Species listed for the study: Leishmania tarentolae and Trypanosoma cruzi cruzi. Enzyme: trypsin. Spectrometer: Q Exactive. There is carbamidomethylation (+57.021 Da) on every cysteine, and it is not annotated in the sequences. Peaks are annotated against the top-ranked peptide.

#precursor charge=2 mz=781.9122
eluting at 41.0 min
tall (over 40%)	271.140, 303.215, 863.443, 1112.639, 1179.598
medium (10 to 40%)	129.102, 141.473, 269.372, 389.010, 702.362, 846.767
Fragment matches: 271.14 is b3, 303.22 is y2, 702.36 is y12-NH3++, 863.44 is y7, 1179.60 is y10
Proposed peptides:
1. AAQLGMKTACVEKR (confidence 90%)
Monoisotopic mass: 1561.8069 Da
Precursor mass error: +1.9 ppm
Explained intensity: 59%
Bond coverage: 4 of 13
Residues the ladder does not order: A1-Q3, G5-K7, T8-E12, K13-R14